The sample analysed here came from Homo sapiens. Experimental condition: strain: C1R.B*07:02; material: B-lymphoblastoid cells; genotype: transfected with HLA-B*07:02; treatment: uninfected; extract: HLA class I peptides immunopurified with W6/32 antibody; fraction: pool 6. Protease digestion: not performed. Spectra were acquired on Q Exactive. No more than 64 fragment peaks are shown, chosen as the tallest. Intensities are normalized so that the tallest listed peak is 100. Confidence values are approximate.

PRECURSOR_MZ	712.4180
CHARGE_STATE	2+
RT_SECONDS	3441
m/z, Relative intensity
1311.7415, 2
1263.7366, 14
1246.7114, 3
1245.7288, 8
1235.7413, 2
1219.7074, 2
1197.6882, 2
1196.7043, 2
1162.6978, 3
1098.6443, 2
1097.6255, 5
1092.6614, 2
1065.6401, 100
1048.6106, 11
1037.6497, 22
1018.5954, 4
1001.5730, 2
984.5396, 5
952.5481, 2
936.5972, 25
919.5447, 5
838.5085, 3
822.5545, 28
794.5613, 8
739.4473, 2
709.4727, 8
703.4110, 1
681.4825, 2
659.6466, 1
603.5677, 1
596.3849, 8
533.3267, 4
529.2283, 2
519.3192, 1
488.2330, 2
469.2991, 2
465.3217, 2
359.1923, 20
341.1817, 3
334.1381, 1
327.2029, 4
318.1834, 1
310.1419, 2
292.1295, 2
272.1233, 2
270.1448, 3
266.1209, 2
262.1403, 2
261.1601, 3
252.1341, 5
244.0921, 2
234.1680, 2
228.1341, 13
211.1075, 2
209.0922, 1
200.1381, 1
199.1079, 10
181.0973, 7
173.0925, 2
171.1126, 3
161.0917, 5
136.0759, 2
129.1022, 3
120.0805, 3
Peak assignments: y_2 161.09 | y_3 262.14 | y_4 359.19 | y_5 488.23 | y_9 984.54 | y_10 1097.63 | y_11 1196.70 | b_2 228.13 | b_3 327.20 | b_5 596.38 | b_6 709.47 | b_7 822.55 | b_8 936.60 | b_9 1065.64 | b_9(2+) 533.33 | b_10 1162.70 | b_11 1263.74 | y_4-H2O 341.18 | b_2-NH3 211.11 | b_9-NH3 1048.61 | b_11-H2O 1245.73 | b_11-NH3 1246.71 | a_2 200.14 | a_7 794.56 | a_9 1037.65 | a_11 1235.74 | precursor-H2O(2+) 703.41 | int(PT-CO) 171.11 | int(TA) 173.09 | int(PT-H2O) 181.10 | int(PT) 199.11 | int(NE) 244.09 | int(PTA-H2O) 252.13 | int(PTA) 270.14
Proposed sequence: LNVLRIINEPTAA (0.99)
Error: +1.4 ppm
Bond coverage: 10 of 12
Neutral mass: 1422.821 Da